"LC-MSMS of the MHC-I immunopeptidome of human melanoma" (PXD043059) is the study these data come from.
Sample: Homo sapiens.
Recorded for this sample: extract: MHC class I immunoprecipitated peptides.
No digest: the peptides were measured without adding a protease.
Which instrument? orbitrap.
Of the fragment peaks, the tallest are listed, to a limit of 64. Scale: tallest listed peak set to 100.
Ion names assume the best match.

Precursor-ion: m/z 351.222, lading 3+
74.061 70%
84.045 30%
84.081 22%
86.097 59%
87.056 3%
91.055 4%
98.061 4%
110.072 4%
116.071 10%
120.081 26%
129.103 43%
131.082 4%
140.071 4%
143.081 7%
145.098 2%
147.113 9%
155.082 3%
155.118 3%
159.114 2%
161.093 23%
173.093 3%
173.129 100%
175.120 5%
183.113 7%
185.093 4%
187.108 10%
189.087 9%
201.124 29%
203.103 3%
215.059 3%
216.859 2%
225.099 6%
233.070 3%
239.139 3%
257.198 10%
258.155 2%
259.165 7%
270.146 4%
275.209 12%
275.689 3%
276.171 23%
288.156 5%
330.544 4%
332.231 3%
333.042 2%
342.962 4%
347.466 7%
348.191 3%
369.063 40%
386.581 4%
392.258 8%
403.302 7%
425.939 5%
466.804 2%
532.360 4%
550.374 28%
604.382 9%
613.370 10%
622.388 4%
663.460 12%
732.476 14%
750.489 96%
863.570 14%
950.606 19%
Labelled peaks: y1 = 147.113, y1 2+ = 74.061, y2 = 275.209, y3 = 403.302, y4 = 550.374, y4 2+ = 275.689, y5 = 663.460, y5 2+ = 332.231, y6 = 750.489, y7 = 863.570, y8 = 950.606, b2 = 189.087, y1-H2O = 129.103, y2-H2O = 257.198, y4-H2O = 532.360, y6-H2O = 732.476, y8-H2O 2+ = 466.804, a2 = 161.093, internal SI-CO = 173.129, internal SI-H2O = 183.113, internal SI = 201.124, internal SIS-H2O = 270.146, internal FK = 276.171, internal SIS = 288.156, internal SIF = 348.191, K-NH3 immonium = 84.081, L/I immonium = 86.097, F immonium = 120.081
Putative peptide: TSISIFKKK, probability 99%
Modifications: none
Chemical formula: C49H86N12O13
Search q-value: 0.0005
Source protein: Kremen protein 1 (KREMEN1, Q96MU8)
Taxon: Homo sapiens
Stretches of unproven order: none